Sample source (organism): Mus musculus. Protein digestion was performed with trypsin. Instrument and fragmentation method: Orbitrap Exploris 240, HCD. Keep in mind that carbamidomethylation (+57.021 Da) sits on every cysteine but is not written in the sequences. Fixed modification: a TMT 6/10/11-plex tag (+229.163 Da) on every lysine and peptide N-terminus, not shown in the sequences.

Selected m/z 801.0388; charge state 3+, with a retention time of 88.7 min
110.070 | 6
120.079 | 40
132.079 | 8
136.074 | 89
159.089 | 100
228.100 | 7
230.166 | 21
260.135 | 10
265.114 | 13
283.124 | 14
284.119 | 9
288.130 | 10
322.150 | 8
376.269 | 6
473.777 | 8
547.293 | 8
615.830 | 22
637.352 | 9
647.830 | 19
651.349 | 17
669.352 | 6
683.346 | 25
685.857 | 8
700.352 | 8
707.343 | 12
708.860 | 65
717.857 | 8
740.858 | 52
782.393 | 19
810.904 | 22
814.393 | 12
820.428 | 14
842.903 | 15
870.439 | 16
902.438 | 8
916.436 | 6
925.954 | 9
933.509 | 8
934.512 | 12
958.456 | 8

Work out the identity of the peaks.
120.079: F immonium
136.074: Y immonium
159.089: W immonium
230.166: cleaved tag
260.135: internal-TW-CO
265.114: y2-H2O
283.124: y2
288.130: internal-TW
473.777: b4^2
547.293: b5^2
647.830: b7^2
683.346: b8^2
740.858: b9^2
814.393: b10^2
842.903: b11^2
916.436: b12^2

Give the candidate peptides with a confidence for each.
TKEEM[+15.9949]SNAN[+0.9840]FGFTWYT
Conf.: very strong, 98%

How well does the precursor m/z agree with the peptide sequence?
The deviation from the calculated m/z of 801.0523 is -16.8 ppm.

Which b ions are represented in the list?
b4, b5, b7, b8, b9, b10, b11 and b12.

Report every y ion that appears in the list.
y2.

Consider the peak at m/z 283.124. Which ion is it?
m/z: 283.124 | Ion: y2 | Description: the last 2 residues (YT), charge 1+